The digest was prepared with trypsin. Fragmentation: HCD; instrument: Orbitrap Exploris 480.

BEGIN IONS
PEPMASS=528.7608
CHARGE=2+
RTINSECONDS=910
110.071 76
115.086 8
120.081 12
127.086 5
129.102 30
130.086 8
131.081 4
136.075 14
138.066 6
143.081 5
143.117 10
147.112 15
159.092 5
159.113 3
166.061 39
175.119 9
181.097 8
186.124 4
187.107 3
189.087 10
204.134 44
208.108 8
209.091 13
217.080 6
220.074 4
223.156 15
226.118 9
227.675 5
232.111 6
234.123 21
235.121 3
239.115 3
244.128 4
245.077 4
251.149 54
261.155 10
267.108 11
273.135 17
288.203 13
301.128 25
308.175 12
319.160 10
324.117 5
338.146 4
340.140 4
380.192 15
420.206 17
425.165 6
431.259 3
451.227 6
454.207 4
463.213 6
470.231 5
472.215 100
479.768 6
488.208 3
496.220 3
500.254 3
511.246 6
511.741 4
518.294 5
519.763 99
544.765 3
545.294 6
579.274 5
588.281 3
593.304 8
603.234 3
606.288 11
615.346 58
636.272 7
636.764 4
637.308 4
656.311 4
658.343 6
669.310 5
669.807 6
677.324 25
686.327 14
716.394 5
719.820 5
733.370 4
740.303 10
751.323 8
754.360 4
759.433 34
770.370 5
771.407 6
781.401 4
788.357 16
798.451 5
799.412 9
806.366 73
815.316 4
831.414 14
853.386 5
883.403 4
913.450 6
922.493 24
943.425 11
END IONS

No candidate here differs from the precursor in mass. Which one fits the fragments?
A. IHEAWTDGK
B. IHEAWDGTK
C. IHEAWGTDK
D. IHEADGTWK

Answer: A (IHEAWTDGK). b and y ions that find a matching peak: 15 for A, 13 for B, 13 for C and 10 for D.

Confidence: 99%
Interpreted peaks:
y1	147.112
y2	204.134
y3	319.160
y4	420.206
y5	606.288
y6	677.324
y7	806.366
y8	943.425
y8 2+	472.215
b2	251.149
b3	380.192
b4	451.227
b4 2+	226.118
b5	637.308
b7	853.386
y1-H2O	129.102
y1-NH3	130.086
y2-H2O	186.124
y2-NH3	187.107
y5-H2O	588.281
y7-H2O	788.357
y8-H2O 2+	463.213
a2	223.156
int(TD-CO)	189.087
int(TD)	217.080
int(HE-CO)	239.115
int(HE)	267.108
int(HEA)	338.146
immonium H	110.071
immonium W	159.092